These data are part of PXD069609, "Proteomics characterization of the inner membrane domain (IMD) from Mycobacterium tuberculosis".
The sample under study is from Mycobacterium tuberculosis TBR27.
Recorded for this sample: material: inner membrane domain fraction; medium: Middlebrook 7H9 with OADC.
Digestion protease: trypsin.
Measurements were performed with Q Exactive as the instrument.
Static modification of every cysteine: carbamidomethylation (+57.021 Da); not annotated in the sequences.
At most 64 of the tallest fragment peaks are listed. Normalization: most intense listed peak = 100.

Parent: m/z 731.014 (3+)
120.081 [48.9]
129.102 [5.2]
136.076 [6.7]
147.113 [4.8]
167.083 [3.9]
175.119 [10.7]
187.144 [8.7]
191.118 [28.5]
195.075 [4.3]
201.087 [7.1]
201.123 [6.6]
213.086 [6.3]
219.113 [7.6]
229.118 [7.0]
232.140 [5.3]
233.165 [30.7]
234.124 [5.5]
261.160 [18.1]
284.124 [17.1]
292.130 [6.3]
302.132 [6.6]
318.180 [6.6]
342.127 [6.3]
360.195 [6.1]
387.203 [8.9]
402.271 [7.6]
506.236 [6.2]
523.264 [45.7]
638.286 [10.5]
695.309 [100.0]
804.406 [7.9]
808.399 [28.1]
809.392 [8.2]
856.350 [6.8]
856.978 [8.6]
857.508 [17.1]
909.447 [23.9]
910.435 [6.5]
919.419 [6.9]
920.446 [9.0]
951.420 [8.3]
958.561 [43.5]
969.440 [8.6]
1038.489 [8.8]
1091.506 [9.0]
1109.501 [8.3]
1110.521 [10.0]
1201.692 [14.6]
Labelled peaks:
175.12: y1+
232.14: y2+
360.20: y3+
523.26: y4+
638.29: y5+
695.31: y6+
808.40: y7+
909.45: y8+
1038.49: y9+
1109.50: y10+
219.11: b2+
856.35: b9+
969.44: b10+
506.24: y4-NH3+
1091.51: y10-H2O+
951.42: b10-H2O+
191.12: a2+
201.09: int. AE
201.12: int. DL-CO
229.12: int. DL
284.12: int. AET-H2O
292.13: int. YQ
302.13: int. AET
120.08: Imm-F
136.08: Imm-Y
809.39: y7+ M+1
910.44: y8+ M+1
1110.52: y10+ M+1
Candidates:
1) AFSSGGSFDLIAETIGDYQGR (confidence 0.99)
Modified residues: none
Chemical formula: C96H143N25O34
Theoretical neutral mass: 2190.0229 Da
Intensity explained: 67%
Bonds covered: 13 of 20
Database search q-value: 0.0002
Measured neutral mass: 2190.020 Da
Residues the ladder does not order: A1-F2, S3-D9